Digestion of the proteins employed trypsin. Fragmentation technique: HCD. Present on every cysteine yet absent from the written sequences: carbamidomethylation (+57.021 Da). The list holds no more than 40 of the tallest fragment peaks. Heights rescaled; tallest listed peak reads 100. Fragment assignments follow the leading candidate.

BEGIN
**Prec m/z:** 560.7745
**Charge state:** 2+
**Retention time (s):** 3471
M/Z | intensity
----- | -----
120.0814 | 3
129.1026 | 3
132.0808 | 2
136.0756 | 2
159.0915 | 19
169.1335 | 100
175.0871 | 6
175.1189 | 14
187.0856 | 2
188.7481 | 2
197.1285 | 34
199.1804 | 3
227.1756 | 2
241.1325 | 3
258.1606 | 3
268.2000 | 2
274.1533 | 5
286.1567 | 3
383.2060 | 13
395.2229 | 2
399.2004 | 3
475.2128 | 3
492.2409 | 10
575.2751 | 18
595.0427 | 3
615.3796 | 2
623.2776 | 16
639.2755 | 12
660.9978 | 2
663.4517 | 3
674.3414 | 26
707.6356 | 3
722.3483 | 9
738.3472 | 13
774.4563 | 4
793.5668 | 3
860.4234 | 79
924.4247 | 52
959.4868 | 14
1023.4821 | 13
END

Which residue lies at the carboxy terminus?
Arginine (R)

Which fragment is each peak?
159.09,immonium W
169.13,a(2)
175.12,y(1)
197.13,b(2)
258.16,int VW-28
286.16,int VW
383.21,b(3)
475.21,y(3)-17
492.24,y(3)
575.28,y(4)-64
639.28,y(4)
674.34,y(5)-64
738.35,y(5)
860.42,y(6)-64
924.42,y(6)
959.49,y(7)-64
1023.48,y(7)

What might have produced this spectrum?
- PVWVM[+15.9949]WMR [0.99]

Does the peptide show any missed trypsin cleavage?
Missed sites: 0.